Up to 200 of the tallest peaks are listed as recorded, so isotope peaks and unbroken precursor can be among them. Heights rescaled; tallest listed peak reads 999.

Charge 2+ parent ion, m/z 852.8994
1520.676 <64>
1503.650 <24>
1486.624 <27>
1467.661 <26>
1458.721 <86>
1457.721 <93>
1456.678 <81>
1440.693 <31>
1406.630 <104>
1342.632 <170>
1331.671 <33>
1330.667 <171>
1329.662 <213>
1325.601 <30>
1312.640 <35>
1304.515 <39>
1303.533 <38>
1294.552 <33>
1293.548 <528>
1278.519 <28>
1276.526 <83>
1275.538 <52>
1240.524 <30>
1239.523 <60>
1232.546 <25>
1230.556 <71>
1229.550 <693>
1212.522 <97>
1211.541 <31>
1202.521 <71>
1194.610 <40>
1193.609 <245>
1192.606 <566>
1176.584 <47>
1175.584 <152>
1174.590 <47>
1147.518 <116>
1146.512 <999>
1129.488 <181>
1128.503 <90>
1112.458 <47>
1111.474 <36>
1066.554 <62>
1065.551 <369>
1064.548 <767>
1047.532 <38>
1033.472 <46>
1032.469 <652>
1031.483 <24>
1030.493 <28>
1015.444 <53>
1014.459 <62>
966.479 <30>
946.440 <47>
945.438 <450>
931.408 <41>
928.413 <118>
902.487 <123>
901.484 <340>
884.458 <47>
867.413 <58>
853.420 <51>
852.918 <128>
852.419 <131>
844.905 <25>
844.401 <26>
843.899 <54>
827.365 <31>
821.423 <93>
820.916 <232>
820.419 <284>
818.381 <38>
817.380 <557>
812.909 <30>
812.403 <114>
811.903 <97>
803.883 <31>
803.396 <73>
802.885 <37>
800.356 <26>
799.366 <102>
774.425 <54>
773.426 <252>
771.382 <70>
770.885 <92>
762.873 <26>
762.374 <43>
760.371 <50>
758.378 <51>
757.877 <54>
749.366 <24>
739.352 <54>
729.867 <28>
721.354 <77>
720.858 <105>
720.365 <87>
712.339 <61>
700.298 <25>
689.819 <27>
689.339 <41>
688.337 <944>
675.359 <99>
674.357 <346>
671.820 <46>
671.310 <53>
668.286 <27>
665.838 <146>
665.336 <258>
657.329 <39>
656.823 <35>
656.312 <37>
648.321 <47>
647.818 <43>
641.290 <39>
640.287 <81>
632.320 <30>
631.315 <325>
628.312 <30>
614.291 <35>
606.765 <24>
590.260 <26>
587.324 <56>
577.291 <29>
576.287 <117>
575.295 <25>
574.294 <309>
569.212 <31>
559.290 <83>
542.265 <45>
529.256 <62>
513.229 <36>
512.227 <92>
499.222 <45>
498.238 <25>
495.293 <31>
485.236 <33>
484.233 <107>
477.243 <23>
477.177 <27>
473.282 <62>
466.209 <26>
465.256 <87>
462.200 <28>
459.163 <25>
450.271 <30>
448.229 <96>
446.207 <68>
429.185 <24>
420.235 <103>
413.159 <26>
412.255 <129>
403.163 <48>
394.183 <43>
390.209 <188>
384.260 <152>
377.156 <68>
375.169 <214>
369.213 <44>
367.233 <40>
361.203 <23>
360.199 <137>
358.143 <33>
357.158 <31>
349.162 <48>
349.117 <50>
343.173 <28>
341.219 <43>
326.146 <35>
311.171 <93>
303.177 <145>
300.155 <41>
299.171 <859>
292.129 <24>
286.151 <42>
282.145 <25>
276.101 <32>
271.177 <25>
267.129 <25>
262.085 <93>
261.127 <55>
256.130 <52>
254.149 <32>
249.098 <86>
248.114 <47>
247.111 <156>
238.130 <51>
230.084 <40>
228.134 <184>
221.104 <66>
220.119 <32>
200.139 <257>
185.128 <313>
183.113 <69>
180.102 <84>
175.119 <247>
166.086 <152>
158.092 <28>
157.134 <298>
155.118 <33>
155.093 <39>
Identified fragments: {"157.134": "a2", "158.092": "y1-NH3", "175.119": "y1", "185.128": "b2", "200.139": "internal LN-CO", "228.134": "internal LN", "261.127": "internal IM[Oxidation]", "262.085": "internal M[Oxidation]N", "271.177": "a3", "282.145": "b3-NH3", "286.151": "y2-NH3", "299.171": "b3", "303.177": "y2", "341.219": "internal LNI", "349.117": "internal M[Oxidation]NS", "384.260": "a4", "390.209": "y3", "412.255": "b4", "462.200": "internal IM[Oxidation]NS", "477.177": "internal M[Oxidation]NSQ", "477.243": "y4", "495.293": "b5-CH4SO", "542.265": "b5-NH3", "559.290": "b5", "574.294": "y5", "575.295": "y5 13C", "614.291": "y6-NH3", "631.315": "y6", "632.320": "y6 13C", "656.312": "b6-NH3", "671.310": "y7-NH3", "688.337": "y7", "689.339": "y7 13C", "760.371": "b7", "799.366": "y8-H2O", "800.356": "y8-NH3", "817.380": "y8", "818.381": "y8 13C", "843.899": "precursor-H2O^2", "844.401": "precursor-H2O^2 13C", "844.905": "precursor-H2O^2 13C2", "928.413": "y9-NH3", "945.438": "y9", "946.440": "y9 13C", "1014.459": "y10-H2O", "1015.444": "y10-NH3", "1032.469": "y10", "1033.472": "y10 13C", "1128.503": "y11-H2O", "1129.488": "y11-NH3", "1146.512": "y11", "1147.518": "y11 13C", "1211.541": "b12-NH3", "1229.550": "y12-CH4SO", "1230.556": "y12-CH4SO 13C", "1275.538": "y12-H2O", "1276.526": "y12-NH3", "1293.548": "y12", "1294.552": "y12 13C", "1342.632": "y13-CH4SO", "1406.630": "y13", "1456.678": "y14-CH4SO", "1503.650": "y14-NH3", "1520.676": "y14"}
Putative peptide: ALNIM[Oxidation]NSQEGGPSSQR, 0.99
Mods: oxidation on M5 | Error: -3.2 ppm | Bonds covered: 14 of 15 | From protein: Ena/VASP-like protein (EVL, Q9UI08) | Neutral mass: 1703.784 Da | Stretches of unproven order: A1-L2
Apparently also in the isolation window: VM[Oxidation]QHQYQVSNLGQR (2+), giving b2 247.111, y3 360.199, b3 375.169, y4 473.282, b4 512.227, y5 587.324, b5 640.287, y6 674.357, y7 773.426, y8 901.484, b7 931.408, y9 1064.548, y10 1192.606, y11 1329.662, y12 1457.721

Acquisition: The sample analysed here came from Homo sapiens. Sample conditions: clinical group: histologically normal; time: adult; material: natural killer cells; extract: basic reversed-phase peptide fractionation; method: basic reversed-phase fractionation, LTQ Orbitrap Elite; fraction: 10. Fragmentation was carried out by HCD.